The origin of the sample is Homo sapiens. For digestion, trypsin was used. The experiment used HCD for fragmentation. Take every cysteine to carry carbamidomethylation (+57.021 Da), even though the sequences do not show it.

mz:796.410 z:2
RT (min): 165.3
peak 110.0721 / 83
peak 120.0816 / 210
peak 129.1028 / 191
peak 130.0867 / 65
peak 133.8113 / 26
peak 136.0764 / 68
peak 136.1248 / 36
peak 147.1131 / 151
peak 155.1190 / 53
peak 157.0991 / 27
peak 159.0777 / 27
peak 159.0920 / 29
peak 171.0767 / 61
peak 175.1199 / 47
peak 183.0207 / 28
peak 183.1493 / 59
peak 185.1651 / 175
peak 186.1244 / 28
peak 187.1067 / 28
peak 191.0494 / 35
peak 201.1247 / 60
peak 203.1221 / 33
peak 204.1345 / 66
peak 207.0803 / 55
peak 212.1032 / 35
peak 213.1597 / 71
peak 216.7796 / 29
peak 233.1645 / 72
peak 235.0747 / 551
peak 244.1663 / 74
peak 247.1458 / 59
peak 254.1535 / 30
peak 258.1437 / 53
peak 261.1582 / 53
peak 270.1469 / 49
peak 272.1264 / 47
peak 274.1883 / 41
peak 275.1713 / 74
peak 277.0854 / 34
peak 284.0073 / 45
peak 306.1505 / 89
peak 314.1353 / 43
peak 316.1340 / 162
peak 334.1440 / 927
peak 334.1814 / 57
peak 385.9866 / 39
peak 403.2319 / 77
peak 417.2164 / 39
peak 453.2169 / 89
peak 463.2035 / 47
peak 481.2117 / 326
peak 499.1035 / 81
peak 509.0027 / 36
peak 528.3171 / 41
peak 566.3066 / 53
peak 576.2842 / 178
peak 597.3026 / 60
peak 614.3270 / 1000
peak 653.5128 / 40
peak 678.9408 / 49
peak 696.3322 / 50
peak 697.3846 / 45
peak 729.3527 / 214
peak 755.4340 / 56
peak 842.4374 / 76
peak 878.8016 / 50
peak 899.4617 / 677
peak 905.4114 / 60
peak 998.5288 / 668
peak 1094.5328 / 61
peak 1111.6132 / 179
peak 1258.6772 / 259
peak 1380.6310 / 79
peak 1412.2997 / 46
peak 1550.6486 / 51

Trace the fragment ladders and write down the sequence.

The precursor is at m/z 796.410, its charge is 2+, and its neutral mass is 1590.805 Da.

The y ions, taken from the C-terminus, build up from water plus a proton (19.018):
y1 147.1131: +128.0953 = K
y2 204.1345: +57.0214 = G
y3 275.1713: +71.0368 = A
y ion 403.2319: +128.0606 = a mass that would fit Q, or A + G
y ion 614.3270: +211.0951 = a mass that would fit N + P
y ion 729.3527: +115.0257 = D
y ion 842.4374: +113.0847 = L/I
y ion 899.4617: +57.0243 = G
y ion 998.5288: +99.0671 = V
y ion 1111.6132: +113.0844 = L/I
y ion 1258.6772: +147.0640 = F
Intact peptide (MH+) less the final y ion: 333.14 = a mass that would fit F + W

b ions read from the N-terminal end; the starting point is a proton (1.007):
b2 235.0747: +234.0674 = a mass that would fit M(+15.99) + S
b3 334.1440: +99.0693 = V
b4 481.2117: +147.0677 = F

These singly charged ions give only part of the sequence: <234.0674>VFLVGLD<211.0951><128.0606>AGK. L is written for L/I.

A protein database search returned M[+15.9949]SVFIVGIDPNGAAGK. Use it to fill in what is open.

234.0674: M[+15.9949]S, 234.067 by calculation
211.0951: PN, 211.096 by calculation
128.0606: GA, 128.059 by calculation
Its calculated mass is 1590.808 Da, and the precursor gives 1590.805.

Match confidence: 99%
Peak identities:
y(1) 147.1131
y(2) 204.1345
y(3) 275.1713
y(5) 403.2319
y(7) 614.3270
y(8) 729.3527
y(9) 842.4374
y(10) 899.4617
y(11) 998.5288
y(12) 1111.6132
y(13) 1258.6772
b(2) 235.0747
b(3) 334.1440
b(4) 481.2117
y(1)-H2O 129.1028
y(1)-NH3 130.0867
y(2)-H2O 186.1244
y(2)-NH3 187.1067
y(3)-NH3 258.1437
y(7)-NH3 597.3026
b(2)-CH4SO 171.0767
b(3)-CH4SO 270.1469
b(3)-H2O 316.1340
b(4)-CH4SO 417.2164
b(4)-H2O 463.2035
b(5)-H2O 576.2842
a(2) 207.0803
a(3) 306.1505
a(4) 453.2169
int. VG 157.0991
int. IV-CO 185.1651
int. PN 212.1032
int. IV 213.1597
int. FI-CO 233.1645
int. VF 247.1458
int. FI 261.1582
imm F 120.0816